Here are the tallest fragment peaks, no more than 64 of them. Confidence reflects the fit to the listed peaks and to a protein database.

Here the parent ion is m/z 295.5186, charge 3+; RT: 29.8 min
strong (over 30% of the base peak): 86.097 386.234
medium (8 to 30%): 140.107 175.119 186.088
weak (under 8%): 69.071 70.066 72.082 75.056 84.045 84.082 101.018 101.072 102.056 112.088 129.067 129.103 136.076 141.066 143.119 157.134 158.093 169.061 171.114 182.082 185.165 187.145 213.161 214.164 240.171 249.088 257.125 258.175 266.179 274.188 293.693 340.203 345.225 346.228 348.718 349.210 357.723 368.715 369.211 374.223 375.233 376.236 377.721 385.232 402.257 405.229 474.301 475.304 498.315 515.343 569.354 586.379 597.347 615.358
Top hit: IGQAIARR (confidence 80%) or LGQAIARR (confidence 15%)
Mass alone cannot separate the I and L versions.
Fragment matches, taking the likeliest candidate: {"84.045": "Q-17 immonium", "86.097": "L/I immonium", "101.072": "Q immonium", "112.088": "R-17 immonium", "143.119": "a2", "158.093": "y1-17", "171.114": "b2", "175.119": "y1", "186.088": "int GQ", "257.125": "int GQA", "258.175": "y4^2", "293.693": "y5^2", "349.210": "y6-17^2", "357.723": "y6^2", "377.721": "y7-17^2", "385.232": "y3-17", "386.234": "y7^2", "402.257": "y3", "498.315": "y4-17", "515.343": "y4", "569.354": "y5-17", "586.379": "y5"}

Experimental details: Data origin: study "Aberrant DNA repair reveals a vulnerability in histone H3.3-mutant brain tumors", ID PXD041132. Organism(s): Homo sapiens. Sample details: strain: U2OS; material: cells (histone gel bands from total extract). Proteins were subjected to digestion with trypsin. These are HCD spectra acquired on Q Exactive HF.